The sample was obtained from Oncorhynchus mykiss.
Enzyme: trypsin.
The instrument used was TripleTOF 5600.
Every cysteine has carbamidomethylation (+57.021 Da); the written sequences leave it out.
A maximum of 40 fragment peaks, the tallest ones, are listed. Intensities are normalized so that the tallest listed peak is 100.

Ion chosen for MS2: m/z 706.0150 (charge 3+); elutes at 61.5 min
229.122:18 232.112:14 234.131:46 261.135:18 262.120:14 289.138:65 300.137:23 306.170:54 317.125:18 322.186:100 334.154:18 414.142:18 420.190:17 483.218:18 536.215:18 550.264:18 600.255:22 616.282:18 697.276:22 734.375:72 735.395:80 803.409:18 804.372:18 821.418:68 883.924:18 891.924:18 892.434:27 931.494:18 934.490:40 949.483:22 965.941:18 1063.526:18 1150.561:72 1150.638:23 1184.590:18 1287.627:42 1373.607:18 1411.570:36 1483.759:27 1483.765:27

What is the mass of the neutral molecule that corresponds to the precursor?
2115.023 Da, calculated as (m/z − 1.00728) × 3.

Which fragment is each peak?
322.19 = y_2+ +FR | 734.38 = y_6+ | 821.42 = y_7+ +S | 934.49 = y_8+ +L | 1063.53 = y_9+ +E | 1150.56 = y_10+ +S | 1287.63 = y_11+ +H | 1483.76 = y_13+ +PV | 334.15 = b_2+ +WF | 420.19 = y_3-NH3+ | 803.41 = y_7-H2O+ | 550.26 = internal-PVHSE

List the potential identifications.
{"WFNGQPVHSELSPVTDFR": "99%"}

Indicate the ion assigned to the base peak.
m/z 322.186 = y_2+; the last 2 residues (FR), charge 1+.

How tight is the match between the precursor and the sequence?
The theoretical value, m/z 706.0131, yields a relative error of +2.7 ppm.